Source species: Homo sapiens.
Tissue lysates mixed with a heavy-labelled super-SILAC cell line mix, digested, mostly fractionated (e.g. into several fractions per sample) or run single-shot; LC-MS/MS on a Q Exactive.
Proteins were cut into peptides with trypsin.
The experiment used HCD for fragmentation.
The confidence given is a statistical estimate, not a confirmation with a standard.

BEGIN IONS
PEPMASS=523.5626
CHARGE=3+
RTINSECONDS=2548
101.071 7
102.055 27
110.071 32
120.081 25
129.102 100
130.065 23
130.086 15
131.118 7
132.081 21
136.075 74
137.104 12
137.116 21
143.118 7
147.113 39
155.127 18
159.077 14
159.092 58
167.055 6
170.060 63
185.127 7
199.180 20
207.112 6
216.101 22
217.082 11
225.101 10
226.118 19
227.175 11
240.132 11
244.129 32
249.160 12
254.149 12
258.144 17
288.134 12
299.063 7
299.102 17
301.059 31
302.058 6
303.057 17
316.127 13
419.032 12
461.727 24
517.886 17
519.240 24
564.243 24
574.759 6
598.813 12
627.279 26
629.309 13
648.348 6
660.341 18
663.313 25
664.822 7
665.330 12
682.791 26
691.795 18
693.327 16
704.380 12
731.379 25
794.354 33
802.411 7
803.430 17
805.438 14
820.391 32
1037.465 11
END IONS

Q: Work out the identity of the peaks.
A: y1 147.113, y4 564.243, y5 663.313, y6 794.354, y7++ 461.727, y8 1037.465, y8++ 519.240, y10++ 627.279, y11++ 691.795, b2 316.127, y1-H2O 129.102, y1-NH3 130.086, y2-NH3 258.144, y9-H2O++ 574.759, y11-H2O++ 682.791, a2 288.134, precursor-NH3+++ 517.886, imm. Q 101.071, imm. E 102.055, imm. W 159.092

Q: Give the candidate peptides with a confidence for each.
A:
- WESEN[+0.9840]KMVC[+57.0215]EQK, probability 99%

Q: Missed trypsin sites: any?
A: 1, located after K6.

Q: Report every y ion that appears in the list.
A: y1, y4, y5, y6, y7, y8, y10 and y11.

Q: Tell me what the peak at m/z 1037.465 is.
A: At m/z 1037.465: y8, corresponding to the last 8 residues (NKMVCEQK), charge 1+.